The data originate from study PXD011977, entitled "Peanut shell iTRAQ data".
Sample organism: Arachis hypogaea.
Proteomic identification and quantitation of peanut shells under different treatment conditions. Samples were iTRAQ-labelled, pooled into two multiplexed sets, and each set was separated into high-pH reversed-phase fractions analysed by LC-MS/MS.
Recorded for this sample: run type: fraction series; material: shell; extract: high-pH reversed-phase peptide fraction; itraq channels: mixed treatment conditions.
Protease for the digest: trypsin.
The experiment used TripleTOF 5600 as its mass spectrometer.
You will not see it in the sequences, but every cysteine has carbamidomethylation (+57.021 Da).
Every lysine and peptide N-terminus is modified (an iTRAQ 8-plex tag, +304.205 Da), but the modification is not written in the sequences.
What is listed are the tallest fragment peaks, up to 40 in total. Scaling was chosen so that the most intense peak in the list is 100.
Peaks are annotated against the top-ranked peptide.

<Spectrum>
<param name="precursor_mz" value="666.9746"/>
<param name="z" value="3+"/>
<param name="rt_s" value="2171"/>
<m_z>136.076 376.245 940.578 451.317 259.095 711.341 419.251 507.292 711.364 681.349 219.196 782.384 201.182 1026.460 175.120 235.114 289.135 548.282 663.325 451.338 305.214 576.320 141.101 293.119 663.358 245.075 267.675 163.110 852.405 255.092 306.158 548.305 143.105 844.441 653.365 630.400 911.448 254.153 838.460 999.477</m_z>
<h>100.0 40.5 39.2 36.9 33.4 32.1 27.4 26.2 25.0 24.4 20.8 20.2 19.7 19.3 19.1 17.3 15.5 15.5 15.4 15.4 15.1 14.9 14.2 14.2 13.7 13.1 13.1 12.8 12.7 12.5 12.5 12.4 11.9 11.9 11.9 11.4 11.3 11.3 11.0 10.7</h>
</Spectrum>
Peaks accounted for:
- 175.12: y1+ +R
- 306.16: y2+ +M
- 419.25: y3+ +I
- 548.28: y4+ +E
- 711.34: y5+ +Y
- 782.38: y6+ +A
- 1026.46: y8+ +DE
- 376.25: b1+ +A
- 507.29: b2+ +M
- 681.35: b4+ +SS
- 289.14: y2-NH3+
- 576.32: b3-H2O+
- 245.08: int ED
- 136.08: Imm-Y
- 305.21: cleaved tag
Candidates, best first:
- AMSSYEDEAYEIMR (almost certain, 99%)
Molecular formula: C78[13C]7H131N20[15N]O30S2
Theoretical neutral mass: 1997.9017 Da
Precursor error: +0.1 ppm
Share of listed intensity explained: 48%
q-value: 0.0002
Protein: dolichyl-diphosphooligosaccharide--protein glycotransferase (Ahy_B05g074386, A0A444YYQ4)
Location: 599-612
Order taken from the database: Y5-E6, D7-E8